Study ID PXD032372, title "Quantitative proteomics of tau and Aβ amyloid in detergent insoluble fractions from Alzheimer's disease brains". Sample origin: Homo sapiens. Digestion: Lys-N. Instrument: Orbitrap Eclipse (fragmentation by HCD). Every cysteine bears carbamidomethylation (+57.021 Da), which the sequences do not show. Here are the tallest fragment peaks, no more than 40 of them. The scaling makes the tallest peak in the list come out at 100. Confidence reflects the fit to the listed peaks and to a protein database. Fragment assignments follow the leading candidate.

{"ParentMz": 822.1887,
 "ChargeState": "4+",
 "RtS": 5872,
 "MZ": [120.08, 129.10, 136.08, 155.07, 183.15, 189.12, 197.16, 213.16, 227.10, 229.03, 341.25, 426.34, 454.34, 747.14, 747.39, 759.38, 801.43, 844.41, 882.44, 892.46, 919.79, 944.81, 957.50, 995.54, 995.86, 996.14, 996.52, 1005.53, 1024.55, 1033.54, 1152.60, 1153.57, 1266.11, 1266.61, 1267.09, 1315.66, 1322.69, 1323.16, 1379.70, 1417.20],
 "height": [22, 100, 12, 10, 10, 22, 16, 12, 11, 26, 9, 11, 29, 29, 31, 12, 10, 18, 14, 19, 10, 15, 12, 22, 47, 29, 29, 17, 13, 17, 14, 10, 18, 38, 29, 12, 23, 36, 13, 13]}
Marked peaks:
120.08 imm(F)
136.08 imm(Y)
189.12 y(2)
341.25 b(3)
426.34 a(4)
454.34 b(4)
944.81 y(25)+++
1005.53 y(9)
1152.60 y(10)
1315.66 y(11)
Rank 1: KVLLPEYGGTKVVLDDKDYFLFRDGDILG - probable
Formula: C153H237N35O45 | Mass error: -2.3 ppm | Share of listed intensity explained: 19% | Neutral mass: 3284.726 Da | Order not shown by the fragments: K1-L3, P5-D18, L21-I27, L28-G29